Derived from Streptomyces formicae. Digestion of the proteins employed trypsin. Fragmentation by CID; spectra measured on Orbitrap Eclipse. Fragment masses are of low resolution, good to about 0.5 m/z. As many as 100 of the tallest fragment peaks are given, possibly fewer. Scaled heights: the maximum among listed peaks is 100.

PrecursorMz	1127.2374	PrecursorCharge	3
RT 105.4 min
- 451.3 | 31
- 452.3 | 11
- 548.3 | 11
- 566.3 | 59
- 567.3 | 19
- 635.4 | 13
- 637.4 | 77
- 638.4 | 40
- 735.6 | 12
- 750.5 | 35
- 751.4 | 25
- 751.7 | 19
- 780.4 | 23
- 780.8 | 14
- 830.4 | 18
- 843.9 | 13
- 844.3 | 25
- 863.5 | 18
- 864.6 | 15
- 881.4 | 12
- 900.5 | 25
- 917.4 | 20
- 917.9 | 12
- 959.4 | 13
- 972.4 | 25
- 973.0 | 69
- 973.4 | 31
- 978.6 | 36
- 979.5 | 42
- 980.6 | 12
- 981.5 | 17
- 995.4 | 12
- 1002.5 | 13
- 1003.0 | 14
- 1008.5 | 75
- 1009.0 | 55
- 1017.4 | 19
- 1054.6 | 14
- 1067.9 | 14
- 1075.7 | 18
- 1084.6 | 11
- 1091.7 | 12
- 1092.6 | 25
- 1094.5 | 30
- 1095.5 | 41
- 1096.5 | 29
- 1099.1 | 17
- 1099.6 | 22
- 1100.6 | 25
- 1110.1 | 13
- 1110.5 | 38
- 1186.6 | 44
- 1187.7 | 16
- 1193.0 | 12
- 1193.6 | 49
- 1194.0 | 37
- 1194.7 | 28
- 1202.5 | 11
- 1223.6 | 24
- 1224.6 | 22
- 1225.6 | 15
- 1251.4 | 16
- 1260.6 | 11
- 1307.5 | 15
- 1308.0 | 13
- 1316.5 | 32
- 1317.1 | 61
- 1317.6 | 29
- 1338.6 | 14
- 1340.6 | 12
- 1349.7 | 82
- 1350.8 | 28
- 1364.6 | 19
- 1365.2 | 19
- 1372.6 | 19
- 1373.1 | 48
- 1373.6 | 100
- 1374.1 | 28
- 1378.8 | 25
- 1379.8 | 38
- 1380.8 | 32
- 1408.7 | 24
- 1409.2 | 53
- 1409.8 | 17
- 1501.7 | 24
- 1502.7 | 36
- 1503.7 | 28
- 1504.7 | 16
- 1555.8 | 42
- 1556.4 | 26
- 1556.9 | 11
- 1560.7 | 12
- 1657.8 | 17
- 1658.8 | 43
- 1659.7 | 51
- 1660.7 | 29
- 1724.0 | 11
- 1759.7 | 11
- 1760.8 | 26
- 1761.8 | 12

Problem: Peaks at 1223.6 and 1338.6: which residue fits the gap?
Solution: Subtraction gives 115.0, which matches the residue mass of aspartate (D) (115.0).

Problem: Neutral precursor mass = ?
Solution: Take the m/z, subtract 1.00728, multiply what remains by 3, and you get 3378.690 Da.

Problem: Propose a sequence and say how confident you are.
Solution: (tmtpro)-SDGASC(cam)LVEDYGVTGWGETLDLLADK(tmtpro) (prob. 99%)

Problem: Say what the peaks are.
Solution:
- 451.3: y1
- 452.3: y1 M+1
- 566.3: y2
- 567.3: y2 M+1
- 635.4: b4
- 637.4: y3
- 638.4: y3 M+1
- 750.5: y4
- 863.5: y5
- 978.6: y6
- 995.4: b7
- 1091.7: y7
- 1094.5: b8 or b18^2
- 1193.6: y19^2
- 1223.6: b9
- 1224.6: b9 M+1
- 1338.6: b10
- 1373.6: y22^2
- 1378.8: y10
- 1409.2: y23^2
- 1501.7: b11
- 1657.8: b13

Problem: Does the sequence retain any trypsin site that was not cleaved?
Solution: Missed sites: 0.

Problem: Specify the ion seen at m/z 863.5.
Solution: The annotation at m/z 863.5 is y5, which stands for the last 5 residues (LLADK), charge 1+.

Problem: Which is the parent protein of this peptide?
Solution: Uncharacterized protein (KY5_0694c, A0A291Q287), residues 209 to 234.

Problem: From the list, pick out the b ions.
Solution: b4, b7, b9, b10, b11 and b13.